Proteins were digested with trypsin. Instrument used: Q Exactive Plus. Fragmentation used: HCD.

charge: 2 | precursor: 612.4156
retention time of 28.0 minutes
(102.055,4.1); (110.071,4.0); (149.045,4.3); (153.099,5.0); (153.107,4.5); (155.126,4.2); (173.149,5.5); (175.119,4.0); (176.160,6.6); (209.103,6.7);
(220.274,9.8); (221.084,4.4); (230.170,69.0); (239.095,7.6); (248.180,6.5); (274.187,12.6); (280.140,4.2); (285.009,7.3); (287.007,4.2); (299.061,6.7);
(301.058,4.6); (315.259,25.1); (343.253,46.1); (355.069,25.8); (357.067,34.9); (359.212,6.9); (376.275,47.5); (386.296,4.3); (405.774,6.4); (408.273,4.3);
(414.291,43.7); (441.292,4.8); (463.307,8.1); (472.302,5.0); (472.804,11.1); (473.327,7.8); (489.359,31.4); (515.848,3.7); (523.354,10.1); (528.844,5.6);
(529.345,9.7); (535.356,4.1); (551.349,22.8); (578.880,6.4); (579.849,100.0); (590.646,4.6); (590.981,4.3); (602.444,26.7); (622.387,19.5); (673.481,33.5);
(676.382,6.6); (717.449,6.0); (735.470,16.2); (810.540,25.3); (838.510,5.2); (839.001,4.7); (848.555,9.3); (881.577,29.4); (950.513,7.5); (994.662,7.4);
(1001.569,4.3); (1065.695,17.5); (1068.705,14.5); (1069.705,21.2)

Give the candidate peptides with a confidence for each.
(+229.16)-IAHAILK(+229.16)
Estimated probability: 0.99

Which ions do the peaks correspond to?
110.071 (imm. H), 209.103 (int(AH)), 230.170 (tag ion), 280.140 (int(AHA)), 315.259 (a1), 343.253 (b1), 376.275 (y1), 386.296 (a2), 405.774 (y5(2+)), 414.291 (b2), 441.292 (y6(2+)), 489.359 (y2), 523.354 (a3), 551.349 (b3), 602.444 (y3), 622.387 (b4), 673.481 (y4), 735.470 (b5), 810.540 (y5), 848.555 (b6), 881.577 (y6)

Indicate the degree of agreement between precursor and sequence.
Calculated m/z: 612.4156; error: -0.1 ppm.

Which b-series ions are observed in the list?
b1, b2, b3, b4, b5 and b6.

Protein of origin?
Ribonucleoside triphosphate reductase (E8L03_16020, A0ABX6NJY1), residues 20 to 26 (shared; other genes: 1).

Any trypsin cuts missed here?
The peptide contains none.